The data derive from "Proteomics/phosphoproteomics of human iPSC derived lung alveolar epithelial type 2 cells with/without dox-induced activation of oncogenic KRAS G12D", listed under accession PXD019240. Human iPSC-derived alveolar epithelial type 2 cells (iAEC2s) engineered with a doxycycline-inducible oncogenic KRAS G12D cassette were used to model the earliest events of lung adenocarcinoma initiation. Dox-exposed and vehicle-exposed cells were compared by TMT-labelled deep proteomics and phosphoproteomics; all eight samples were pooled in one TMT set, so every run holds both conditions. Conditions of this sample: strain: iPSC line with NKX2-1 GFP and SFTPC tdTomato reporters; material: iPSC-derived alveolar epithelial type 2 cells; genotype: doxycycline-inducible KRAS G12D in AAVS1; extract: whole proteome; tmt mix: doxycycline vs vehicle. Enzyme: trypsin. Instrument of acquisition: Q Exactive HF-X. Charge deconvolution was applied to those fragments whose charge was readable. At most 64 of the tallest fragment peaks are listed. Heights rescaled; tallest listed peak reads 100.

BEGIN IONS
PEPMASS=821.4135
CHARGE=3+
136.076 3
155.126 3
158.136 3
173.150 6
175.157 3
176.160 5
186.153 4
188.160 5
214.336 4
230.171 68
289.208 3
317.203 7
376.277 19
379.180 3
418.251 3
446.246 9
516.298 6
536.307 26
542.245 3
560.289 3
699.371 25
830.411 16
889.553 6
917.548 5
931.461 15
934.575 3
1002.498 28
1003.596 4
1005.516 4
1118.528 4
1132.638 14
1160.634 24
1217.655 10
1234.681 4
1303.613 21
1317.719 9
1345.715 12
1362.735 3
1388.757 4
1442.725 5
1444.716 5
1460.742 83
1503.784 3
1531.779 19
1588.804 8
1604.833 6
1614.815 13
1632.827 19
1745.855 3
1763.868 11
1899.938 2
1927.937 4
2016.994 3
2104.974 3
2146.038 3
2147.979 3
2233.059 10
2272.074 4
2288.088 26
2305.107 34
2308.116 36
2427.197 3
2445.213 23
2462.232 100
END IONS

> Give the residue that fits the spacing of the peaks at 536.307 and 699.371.
Difference 163.064, in line with tyrosine (Y) (residue mass 163.063).

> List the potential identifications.
(tmt)-SENK(tmt)NEGQDATMYC(cam)K(tmt) (0.99)

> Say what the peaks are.
precursor 2462.232, b9 1460.742, intact tag 230.171, y6 1002.498, y2 536.307, y3 699.371, b6 1160.634, y1 376.277, b10 1531.779, b11 1632.827, y4 830.411, y5 931.461, a6 1132.638, b11-H2O 1614.815, b8 1345.715, b12 1763.868, b7 1217.655, b2 446.246, a8 1317.719, b1 317.203, a11 1604.833, b5^2 516.298, a4 889.553, b4 917.548, b9-H2O 1442.725, b3 560.289, a2 418.251, y13 2016.994, imm Y 136.076, a1 289.208, b12-H2O 1745.855, y14 2146.038, a10 1503.784

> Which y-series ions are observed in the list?
y1, y2, y3, y4, y5, y6, y13 and y14.